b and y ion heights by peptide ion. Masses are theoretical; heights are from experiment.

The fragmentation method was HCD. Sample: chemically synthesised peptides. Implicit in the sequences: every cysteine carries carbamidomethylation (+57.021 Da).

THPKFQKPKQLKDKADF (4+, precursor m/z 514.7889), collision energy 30
[166.086, 16] y1
[239.114, 100] b2
[281.113, 8] y2
[418.729, 1] y7^2
[434.245, 1] b7^2
[480.245, 4] y4
[482.772, 1] b8^2
[531.631, 1] y13^3
[546.806, 2] y9^2
[569.002, 2] b14^3
[574.330, 8] y14^3
[606.681, 73] y15^3
[631.023, 2] b16^3
[652.367, 2] y16^3
[659.380, 6] y11^2
[723.367, 8] y6
[788.952, 3] b13^2
[796.943, 20] y13^2
[836.451, 7] y7
[860.991, 5] y14^2
[964.510, 2] y8

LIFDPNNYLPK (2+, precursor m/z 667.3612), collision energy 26
[147.113, 19] y1
[227.175, 81] b2
[244.166, 37] y2
[357.250, 8] y3
[374.244, 6] b3
[423.229, 39] y7^2
[480.743, 4] y8^2
[489.271, 20] b4
[554.277, 15] y9^2
[610.819, 7] y10^2
[845.452, 85] y7
[960.479, 32] y8
[977.473, 8] b8
[1090.557, 9] b9
[1107.547, 100] y9
[1220.631, 4] y10

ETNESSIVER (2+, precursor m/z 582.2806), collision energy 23
[175.119, 12] y1
[231.098, 14] b2
[304.162, 32] y2
[345.140, 5] b3
[403.230, 51] y3
[467.235, 17] y8^2
[474.183, 8] b4
[516.314, 23] y4
[517.759, 7] y9^2
[561.215, 4] b5
[603.346, 55] y5
[690.378, 100] y6
[819.421, 24] y7
[860.400, 1] b8
[933.464, 36] y8

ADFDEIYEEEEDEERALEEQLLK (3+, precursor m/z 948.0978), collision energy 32
[147.113, 16] y1
[187.071, 15] b2
[260.197, 23] y2
[334.140, 7] b3
[373.281, 10] y3
[449.167, 16] b4
[501.340, 7] y4
[550.327, 2] y9^2
[578.209, 27] b5
[614.848, 3] y10^2
[630.382, 8] y5
[679.370, 6] y11^2
[691.293, 7] b6
[736.883, 6] y12^2
[759.425, 4] y6
[801.404, 8] y13^2
[854.357, 1] b7
[865.926, 13] y14^2
[872.509, 3] y7
[930.447, 27] y15^2
[943.546, 4] y8
[994.968, 37] y16^2
[1076.500, 100] y17^2
[1099.647, 2] y9
[1133.042, 31] y18^2
[1197.563, 13] y19^2
[1228.690, 3] y10
[1255.077, 16] y20^2
[1328.611, 5] y21^2
[1357.732, 3] y11
[1601.802, 2] y13

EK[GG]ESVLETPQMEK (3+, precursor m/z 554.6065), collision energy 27
[147.113, 13] y1
[276.155, 3] y2
[316.657, 33] y5^2
[367.181, 16] y6^2
[372.188, 8] b2
[400.711, 3] b6^2
[407.196, 12] y3
[465.232, 4] b7^2
[488.244, 4] y8^2
[501.230, 3] b3
[535.254, 6] y4
[588.262, 4] b4
[632.307, 100] y5
[645.816, 4] y11^2
[687.331, 60] b5
[733.355, 64] y6
[800.415, 22] b6
[862.398, 61] y7
[929.457, 15] b7
[975.482, 13] y8
[1030.505, 5] b8

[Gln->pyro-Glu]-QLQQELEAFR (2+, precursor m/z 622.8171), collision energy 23
[175.119, 40] y1
[225.123, 14] b2
[322.187, 47] y2
[353.182, 88] b3
[393.224, 78] y3
[446.730, 15] y7^2
[481.241, 40] b4
[510.759, 30] y8^2
[522.267, 98] y4
[610.283, 96] b5
[635.351, 100] y5
[723.367, 28] b6
[764.394, 77] y6
[852.410, 16] b7
[892.452, 72] y7
[923.447, 12] b8

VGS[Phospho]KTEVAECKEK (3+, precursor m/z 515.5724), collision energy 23
[147.113, 32] y1
[157.097, 12] b2
[276.155, 9] y2
[282.644, 39] y4^2
[324.096, 9] b3
[341.644, 18] b6^2
[347.165, 23] y5^2
[382.684, 76] y6^2
[391.178, 44] b7^2
[404.250, 9] y3
[426.697, 29] b8^2
[432.218, 100] y7^2
[452.190, 5] b4
[491.218, 29] b9^2
[496.740, 9] y8^2
[547.263, 25] y9^2
[553.238, 3] b5
[564.281, 53] y4
[611.311, 20] y10^2
[635.281, 7] b11^2
[682.281, 46] b6
[693.324, 66] y5
[694.810, 22] y11^2
[699.802, 39] b12^2
[723.321, 71] y12^2
[764.361, 68] y6
[781.349, 21] b7
[852.386, 9] b8
[863.429, 7] y7
[981.429, 8] b9